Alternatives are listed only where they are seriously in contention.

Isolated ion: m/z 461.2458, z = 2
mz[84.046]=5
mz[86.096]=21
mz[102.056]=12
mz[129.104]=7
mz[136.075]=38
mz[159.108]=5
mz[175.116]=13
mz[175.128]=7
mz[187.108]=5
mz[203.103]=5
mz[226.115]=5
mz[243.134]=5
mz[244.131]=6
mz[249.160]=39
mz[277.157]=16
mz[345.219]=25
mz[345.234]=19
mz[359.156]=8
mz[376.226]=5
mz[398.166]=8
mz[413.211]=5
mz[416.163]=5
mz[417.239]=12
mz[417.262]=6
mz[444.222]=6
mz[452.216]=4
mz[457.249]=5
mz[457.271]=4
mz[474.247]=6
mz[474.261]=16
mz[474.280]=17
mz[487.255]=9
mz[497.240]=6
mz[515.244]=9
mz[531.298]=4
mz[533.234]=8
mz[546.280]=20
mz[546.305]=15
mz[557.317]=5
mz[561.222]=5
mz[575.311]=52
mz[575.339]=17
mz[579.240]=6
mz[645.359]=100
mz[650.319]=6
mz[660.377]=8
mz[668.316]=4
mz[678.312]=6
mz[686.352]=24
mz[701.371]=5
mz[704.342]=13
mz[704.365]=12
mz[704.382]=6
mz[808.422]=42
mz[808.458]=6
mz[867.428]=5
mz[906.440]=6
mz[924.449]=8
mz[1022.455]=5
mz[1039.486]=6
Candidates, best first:
* IYVWQGR (0.90)
Chemical formula: C44H64N12O10; Mass error: -10.6 ppm; Intensity explained: 40%; Bonds covered: 4 of 6; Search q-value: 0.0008; Source protein: Villin-like protein (VILL, O15195); Protein's organism: Homo sapiens; Stretches of unproven order: W4-G6
Peak labels: 645.359 (y_5) | 808.422 (y_6) | 249.160 (a_2) | 136.075 (immonium Y) | 86.096 (immonium L/I) | 546.280 (y_4) | 277.157 (b_2) | 175.116 (y_1) | 84.046 (immonium Q-NH3) | 376.226 (b_3)

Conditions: Sample source (organism): Homo sapiens. The sample: strain: 201B7 induced pluripotent stem cell line (passage 32); material: cell lysate tryptic digest. The proteins had been digested by trypsin. Mass spectrometer used: TripleTOF 5600.